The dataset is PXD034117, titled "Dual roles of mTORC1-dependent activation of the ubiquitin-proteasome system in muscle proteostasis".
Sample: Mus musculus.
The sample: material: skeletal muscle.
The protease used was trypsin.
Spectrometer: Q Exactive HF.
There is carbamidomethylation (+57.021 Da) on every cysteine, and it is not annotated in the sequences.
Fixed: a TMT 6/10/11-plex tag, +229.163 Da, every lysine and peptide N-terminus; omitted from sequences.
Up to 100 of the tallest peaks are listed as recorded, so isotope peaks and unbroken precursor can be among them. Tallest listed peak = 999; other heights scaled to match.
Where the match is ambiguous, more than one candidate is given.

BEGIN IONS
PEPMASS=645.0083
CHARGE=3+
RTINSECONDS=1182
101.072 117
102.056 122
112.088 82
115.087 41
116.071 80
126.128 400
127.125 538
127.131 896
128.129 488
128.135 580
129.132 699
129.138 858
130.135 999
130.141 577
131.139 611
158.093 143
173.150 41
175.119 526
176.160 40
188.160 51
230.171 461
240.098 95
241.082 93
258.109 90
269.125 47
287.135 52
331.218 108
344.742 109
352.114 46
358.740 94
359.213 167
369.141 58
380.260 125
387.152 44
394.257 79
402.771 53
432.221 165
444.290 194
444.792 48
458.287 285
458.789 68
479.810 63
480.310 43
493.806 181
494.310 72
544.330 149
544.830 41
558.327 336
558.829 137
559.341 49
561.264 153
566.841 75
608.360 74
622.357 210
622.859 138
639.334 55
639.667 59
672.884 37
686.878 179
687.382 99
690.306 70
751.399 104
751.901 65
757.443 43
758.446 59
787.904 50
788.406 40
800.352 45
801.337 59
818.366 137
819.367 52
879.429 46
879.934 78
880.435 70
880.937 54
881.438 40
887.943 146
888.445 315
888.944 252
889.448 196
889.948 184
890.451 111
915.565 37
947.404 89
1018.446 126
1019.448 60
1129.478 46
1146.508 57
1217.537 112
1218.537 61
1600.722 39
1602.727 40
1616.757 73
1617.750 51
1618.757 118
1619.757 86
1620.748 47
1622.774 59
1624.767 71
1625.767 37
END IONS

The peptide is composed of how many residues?
The peptide is 12 residues long.

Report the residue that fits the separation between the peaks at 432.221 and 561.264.
gap=129.043; residue=glutamate (E); residue mass=129.043

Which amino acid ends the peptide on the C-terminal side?
R, arginine.

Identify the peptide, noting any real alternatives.
EKAQAEQEEQER (99%)

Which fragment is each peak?
- 130.135: reporter
- 127.131: reporter
- 129.138: reporter
- 129.132: reporter
- 131.139: reporter
- 128.135: reporter
- 130.141: reporter
- 127.125: reporter
- 175.119: y1
- 128.129: reporter
- 230.171: cleaved tag
- 126.128: reporter
- 558.327: b6^2
- 458.287: b4^2
- 622.357: b7^2
- 493.806: b5^2
- 686.878: b8^2
- 359.213: b1
- 432.221: y3
- 561.264: y4
- 158.093: y1-17
- 622.859: b7^2 iso1
- 818.366: y6
- 558.829: b6^2 iso1
- 1018.446: y8
- 102.056: imm E
- 101.072: imm Q
- 1217.537: y10
- 331.218: a1
- 751.399: b9^2
- 687.382: b8^2 iso1
- 240.098: int EQ-18
- 358.740: b2^2
- 258.109: int EQ
- 947.404: y7
- 112.088: imm R-17
- 394.257: b3^2
- 494.310: b5^2 iso1
- 690.306: y5
- 458.789: b4^2 iso1
- 751.901: b9^2 iso1
- 1218.537: y10 iso1
- 1019.448: y8 iso1
- 639.667: prec-17^3 iso1
- 801.337: y6-17
- 369.141: int EQE-18
- 1146.508: y9
- 639.334: prec-17^3
- 819.367: y6 iso1
- 287.135: y2-17
- 787.904: y11^2
- 1129.478: y9-17
- 800.352: y6-18
- 387.152: int EQE
- 788.406: y11^2 iso1
- 915.565: b4

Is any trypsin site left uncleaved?
Missed cleavage count: 1; located after K2.

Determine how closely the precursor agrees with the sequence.
A theoretical m/z of 645.0058 puts the error at +3.9 ppm.

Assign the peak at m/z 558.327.
m/z 558.327 corresponds to b6^2, i.e. the first 6 residues (EKAQAE), charge 2+.

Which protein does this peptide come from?
MAP7 domain-containing protein 1 (Map7d1, A2AJI0), residues 666 to 677.